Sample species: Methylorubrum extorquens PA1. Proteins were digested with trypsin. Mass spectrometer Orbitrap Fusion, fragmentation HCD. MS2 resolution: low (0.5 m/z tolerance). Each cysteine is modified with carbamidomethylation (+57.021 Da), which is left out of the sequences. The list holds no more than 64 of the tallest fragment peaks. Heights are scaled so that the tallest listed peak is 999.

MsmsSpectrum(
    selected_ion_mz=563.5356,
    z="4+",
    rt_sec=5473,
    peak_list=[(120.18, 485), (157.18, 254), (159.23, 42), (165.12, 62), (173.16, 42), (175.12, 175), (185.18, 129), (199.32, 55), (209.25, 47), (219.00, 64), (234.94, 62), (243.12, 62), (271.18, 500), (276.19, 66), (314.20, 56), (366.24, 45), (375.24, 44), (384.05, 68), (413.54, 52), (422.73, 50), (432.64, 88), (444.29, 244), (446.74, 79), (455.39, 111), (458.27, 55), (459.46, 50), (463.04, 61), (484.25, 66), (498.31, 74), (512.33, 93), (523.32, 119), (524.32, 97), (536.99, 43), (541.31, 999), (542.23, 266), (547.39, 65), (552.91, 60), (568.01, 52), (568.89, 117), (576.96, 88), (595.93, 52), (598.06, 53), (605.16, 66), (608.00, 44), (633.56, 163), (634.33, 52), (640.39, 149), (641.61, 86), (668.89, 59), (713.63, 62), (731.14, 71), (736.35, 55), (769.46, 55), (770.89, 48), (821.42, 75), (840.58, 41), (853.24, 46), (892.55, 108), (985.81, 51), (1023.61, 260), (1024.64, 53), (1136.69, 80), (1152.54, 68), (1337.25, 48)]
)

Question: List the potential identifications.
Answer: ALLDAAHEAMLEAFQVPPGDR (99%)

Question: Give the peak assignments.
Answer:
175.12 y1 +R
444.29 y4 +PGD
541.31 y5 +P
271.18 y5(2+)
640.39 y6 +V
458.27 y8(2+) +FQ
185.18 b2 +AL
484.25 b5 +LDA
821.42 b8 +AHE
892.55 b9 +A
446.74 b9(2+)
1023.61 b10 +M
512.33 b10(2+)
1136.69 b11 +L
568.89 b11(2+)
633.56 b12(2+) +E
668.89 b13(2+) +A
523.32 y5-18
157.18 a2 or y1-18
120.18 imm F
542.23 y5 13C
1024.64 b10 13C

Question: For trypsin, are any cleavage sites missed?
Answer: The peptide contains none.

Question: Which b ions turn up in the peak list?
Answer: b2, b5, b8, b9, b10, b11, b12 and b13.